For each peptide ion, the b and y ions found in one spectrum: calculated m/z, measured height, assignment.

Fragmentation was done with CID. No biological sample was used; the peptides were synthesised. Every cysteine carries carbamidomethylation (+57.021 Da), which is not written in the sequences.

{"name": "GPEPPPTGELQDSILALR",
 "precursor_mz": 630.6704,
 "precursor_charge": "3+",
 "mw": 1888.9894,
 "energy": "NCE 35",
 "moz": [236.666, 284.124, 288.203, 293.208, 359.240, 381.177, 394.237, 458.267, 472.324, 478.230, 514.809, 579.330, 585.408, 607.841, 658.364, 672.440, 706.891, 733.352, 755.417, 787.467, 803.944, 862.394, 915.526, 916.991, 975.478, 1028.610],
 "intensity": [1, 15, 10, 2, 33, 2, 2, 8, 100, 7, 8, 3, 21, 3, 3, 20, 3, 2, 8, 39, 28, 2, 10, 5, 2, 1],
 "label": ["y4++", "b3+", "y2+", "y5++", "y3+", "b4+", "y7++", "y8++", "y4+", "b5+", "y9++", "y10++", "y5+", "y11++", "y12++", "y6+", "y13++", "b8+", "y14++", "y7+", "y15++", "b9+", "y8+", "y17++", "b10+", "y9+"]}

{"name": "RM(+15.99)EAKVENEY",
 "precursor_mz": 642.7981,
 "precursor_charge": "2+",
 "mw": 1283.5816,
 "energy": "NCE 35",
 "moz": [425.167, 430.718, 433.186, 504.223, 552.261, 554.209, 564.747, 632.318, 731.387, 852.410, 860.429],
 "intensity": [29, 43, 43, 57, 57, 14, 100, 43, 43, 14, 43],
 "label": ["y3+", "b7++", "b3+", "b4+", "b9++", "y4+", "y9++", "b5+", "b6+", "y7+", "b7+"]}

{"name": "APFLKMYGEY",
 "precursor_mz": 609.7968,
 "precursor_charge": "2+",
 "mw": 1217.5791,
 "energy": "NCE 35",
 "moz": [182.081, 311.124, 316.166, 368.145, 429.250, 454.739, 519.260, 525.752, 531.209, 557.345, 574.278, 662.249, 688.385, 790.344, 851.448, 903.428, 908.470, 1037.512, 1050.496, 1147.549],
 "intensity": [10, 2, 11, 6, 14, 1, 20, 21, 8, 8, 100, 8, 11, 46, 28, 29, 11, 49, 40, 1],
 "label": ["y1+", "y2+", "b3+", "y3+", "b4+", "b8++", "b9++", "y8++", "y4+", "b5+", "y9++", "y5+", "b6+", "y6+", "b7+", "y7+", "b8+", "b9+", "y8+", "y9+"]}

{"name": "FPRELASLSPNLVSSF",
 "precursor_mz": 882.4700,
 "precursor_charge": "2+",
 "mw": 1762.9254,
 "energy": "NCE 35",
 "moz": [253.118, 340.150, 401.230, 439.219, 530.272, 552.303, 606.822, 643.356, 663.364, 666.346, 712.898, 714.393, 756.414, 763.398, 799.930, 801.425, 808.936, 850.430, 914.509, 963.515, 1001.541, 1050.547, 1098.594, 1121.584, 1212.637, 1234.668, 1325.721, 1363.710, 1424.790, 1511.822],
 "intensity": [1, 3, 2, 3, 4, 2, 5, 10, 16, 1, 47, 37, 17, 72, 11, 11, 6, 60, 90, 5, 100, 14, 1, 6, 9, 1, 31, 1, 30, 2],
 "label": ["y2+", "y3+", "b3+", "y4+", "b4+", "y5+", "b11++", "b5+", "b12++", "y6+", "b13++", "b6+", "b14++", "y7+", "b15++", "b7+", "y15++", "y8+", "b8+", "y9+", "b9+", "y10+", "b10+", "y11+", "b11+", "y12+", "b12+", "y13+", "b13+", "b14+"]}

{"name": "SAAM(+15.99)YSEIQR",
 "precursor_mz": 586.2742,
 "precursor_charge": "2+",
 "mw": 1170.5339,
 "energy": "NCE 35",
 "moz": [175.119, 230.114, 303.178, 377.149, 416.262, 471.721, 507.240, 540.212, 542.758, 545.304, 627.244, 632.336, 756.287, 795.400, 869.371, 942.435, 997.430, 1013.472],
 "intensity": [4, 8, 17, 19, 17, 20, 100, 23, 4, 22, 6, 49, 8, 58, 13, 16, 13, 8],
 "label": ["y1+", "b3+", "y2+", "b4+", "y3+", "y7++", "y8++", "b5+", "y9++", "y4+", "b6+", "y5+", "b7+", "y6+", "b8+", "y7+", "b9+", "y8+"]}

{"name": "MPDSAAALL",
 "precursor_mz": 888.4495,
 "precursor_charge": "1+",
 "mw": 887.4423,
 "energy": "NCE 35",
 "moz": [344.127, 431.159, 458.297, 502.197, 545.329, 573.234, 644.271, 660.356, 757.355],
 "intensity": [1, 2, 7, 4, 7, 12, 38, 3, 100],
 "label": ["b3+", "b4+", "y5+", "b5+", "y6+", "b6+", "b7+", "y7+", "b8+"]}

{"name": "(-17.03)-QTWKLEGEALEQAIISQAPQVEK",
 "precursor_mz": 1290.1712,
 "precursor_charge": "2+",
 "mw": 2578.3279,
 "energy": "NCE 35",
 "moz": [375.224, 399.166, 503.282, 527.261, 592.338, 600.335, 640.345, 656.367, 671.372, 734.359, 769.388, 777.430, 790.901, 799.431, 812.949, 826.409, 847.443, 886.463, 890.959, 905.981, 954.989, 955.452, 970.502, 990.507, 999.547, 1026.489, 1039.034, 1091.092, 1112.631, 1139.573, 1152.597, 1183.668, 1234.655, 1268.616, 1311.727, 1396.674, 1440.769, 1467.711, 1553.853, 1580.796, 1624.891, 1693.880, 1753.933, 1780.912, 1810.954, 1908.970, 1939.997, 1980.007],
 "intensity": [4, 1, 2, 4, 1, 87, 15, 2, 34, 3, 22, 1, 1, 9, 3, 4, 1, 100, 2, 1, 4, 9, 1, 7, 75, 9, 2, 10, 43, 17, 4, 47, 2, 16, 22, 15, 45, 14, 29, 28, 34, 34, 6, 5, 34, 10, 12, 18],
 "label": ["y3+", "b3+", "y4+", "b4+", "y11++", "y5+", "b5+", "y12++", "y6+", "b13++", "b6+", "y14++", "b14++", "y7+", "y15++", "b7+", "b15++", "y8+", "b16++", "y17++", "b17++", "b8+", "y18++", "b18++", "y9+", "b9+", "b19++", "y20++", "y10+", "b10+", "b21++", "y11+", "y22++", "b11+", "y12+", "b12+", "y13+", "b13+", "y14+", "b14+", "y15+", "b15+", "y16+", "b16+", "y17+", "b17+", "y18+", "b18+"]}

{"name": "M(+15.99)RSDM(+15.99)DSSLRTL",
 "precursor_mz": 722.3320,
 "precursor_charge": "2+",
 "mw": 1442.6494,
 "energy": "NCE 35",
 "moz": [506.203, 606.261, 676.399, 768.265, 938.461],
 "intensity": [20, 10, 100, 40, 30],
 "label": ["b4+", "b10++", "y6+", "b6+", "y8+"]}

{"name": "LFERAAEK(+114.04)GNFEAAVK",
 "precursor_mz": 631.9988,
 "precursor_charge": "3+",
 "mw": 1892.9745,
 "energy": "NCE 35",
 "moz": [246.181, 261.160, 317.218, 388.255, 389.708, 390.202, 409.214, 418.219, 517.298, 530.283, 539.288, 546.303, 558.793, 603.809, 615.815, 617.341, 664.366, 674.846, 688.378, 689.349, 752.897, 753.870, 778.409, 789.389, 817.420, 824.908, 835.431, 874.442, 890.952, 1059.558, 1077.569],
 "intensity": [3, 5, 2, 7, 2, 2, 2, 1, 12, 28, 28, 5, 8, 6, 11, 9, 17, 2, 17, 12, 6, 4, 15, 4, 100, 8, 34, 17, 11, 1, 2],
 "label": ["y2+", "b2+", "y3+", "y4+", "y7++", "b3+", "b7++", "y8++", "y5+", "b8++", "y9++", "b4+", "b9++", "y10++", "b10++", "b5+", "y6+", "y12++", "b6+", "b11++", "y13++", "b12++", "y7+", "b13++", "b7+", "b14++", "y8+", "b15++", "y15++", "b8+", "y9+"]}

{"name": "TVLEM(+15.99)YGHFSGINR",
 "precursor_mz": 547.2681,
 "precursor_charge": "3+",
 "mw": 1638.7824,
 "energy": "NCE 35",
 "moz": [201.123, 314.207, 415.717, 443.250, 444.228, 459.267, 474.218, 591.268, 599.277, 663.798, 693.368, 720.340, 769.875],
 "intensity": [29, 5, 7, 2, 5, 7, 2, 5, 14, 40, 5, 100, 7],
 "label": ["b2+", "b3+", "y7++", "b4+", "y8++", "y4+", "b8++", "b10++", "y10++", "y11++", "y6+", "y12++", "y13++"]}